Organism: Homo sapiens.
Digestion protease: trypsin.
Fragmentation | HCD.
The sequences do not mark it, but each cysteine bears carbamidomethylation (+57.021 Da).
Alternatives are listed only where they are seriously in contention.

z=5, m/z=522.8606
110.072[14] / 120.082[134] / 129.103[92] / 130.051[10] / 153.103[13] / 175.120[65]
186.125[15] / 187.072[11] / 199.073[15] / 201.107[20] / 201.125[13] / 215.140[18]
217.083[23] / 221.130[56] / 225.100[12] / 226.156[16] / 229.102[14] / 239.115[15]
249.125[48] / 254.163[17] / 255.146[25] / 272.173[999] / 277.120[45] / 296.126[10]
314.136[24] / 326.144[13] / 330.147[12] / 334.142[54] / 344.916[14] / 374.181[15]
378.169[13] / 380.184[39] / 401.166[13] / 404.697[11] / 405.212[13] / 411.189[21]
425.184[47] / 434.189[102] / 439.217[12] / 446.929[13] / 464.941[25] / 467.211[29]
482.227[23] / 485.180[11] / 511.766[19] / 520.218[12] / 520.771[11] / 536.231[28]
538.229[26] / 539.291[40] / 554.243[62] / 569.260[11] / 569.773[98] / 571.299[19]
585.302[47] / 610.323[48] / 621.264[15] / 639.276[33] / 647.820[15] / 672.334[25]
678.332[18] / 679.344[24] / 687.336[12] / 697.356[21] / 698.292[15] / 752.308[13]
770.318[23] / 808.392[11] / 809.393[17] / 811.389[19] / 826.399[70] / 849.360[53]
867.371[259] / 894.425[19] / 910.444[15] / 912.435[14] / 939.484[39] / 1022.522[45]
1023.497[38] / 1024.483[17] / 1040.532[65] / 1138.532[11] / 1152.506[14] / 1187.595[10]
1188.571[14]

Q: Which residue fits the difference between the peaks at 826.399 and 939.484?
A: Observed 113.085, residue mass 113.084, matched to leucine or isoleucine (L/I).

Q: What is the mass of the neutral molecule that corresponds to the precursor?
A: Evaluating 5 × (m/z − 1.00728) gives 2609.267 Da.

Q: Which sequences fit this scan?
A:
- KPPSEASELTFEGVPMTHSPTDPR | 0.99

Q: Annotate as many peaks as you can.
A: 175.120 = y(1), 272.173 = y(2), 585.302 = y(5), 672.334 = y(6), 809.393 = y(7), 910.444 = y(8), 1138.532 = y(10), 569.773 = y(10)++, 380.184 = y(10)+++, 647.820 = y(12)++, 226.156 = b(2), 539.291 = b(5), 610.323 = b(6), 697.356 = b(7), 826.399 = b(8), 939.484 = b(9), 1040.532 = b(10), 520.771 = b(10)++, 1187.595 = b(11), 687.336 = b(13)++, 254.163 = y(2)-H2O, 255.146 = y(2)-NH3, 153.103 = b(3)-H2O++, 679.344 = b(7)-H2O, 808.392 = b(8)-H2O, 404.697 = b(8)-H2O++, 1022.522 = b(10)-H2O, 1023.497 = b(10)-NH3, 511.766 = b(10)-H2O++, 678.332 = b(13)-H2O++, 187.072 = int(EG), 199.073 = int(SE-H2O), 201.107 = int(PM-CO), 215.140 = int(LT), 217.083 = int(SE), 221.130 = int(TF-CO), 225.100 = int(HS), 229.102 = int(PM), 239.115 = int(TH), 249.125 = int(TF), 277.120 = int(FE), 296.126 = int(PSE-H2O), 314.136 = int(PSE), 334.142 = int(FEG), 378.169 = int(TFE), 401.166 = int(SPTD), 411.189 = int(PPSE), 467.211 = int(PMTH), 482.227 = int(PPSEA), 554.243 = int(PMTHS), 569.260 = int(PPSEAS), 110.072 = imm H, 120.082 = imm F

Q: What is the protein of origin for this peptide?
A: Myosin light chain kinase 2, skeletal/cardiac muscle (MYLK2, Q9H1R3), residues 166 to 189.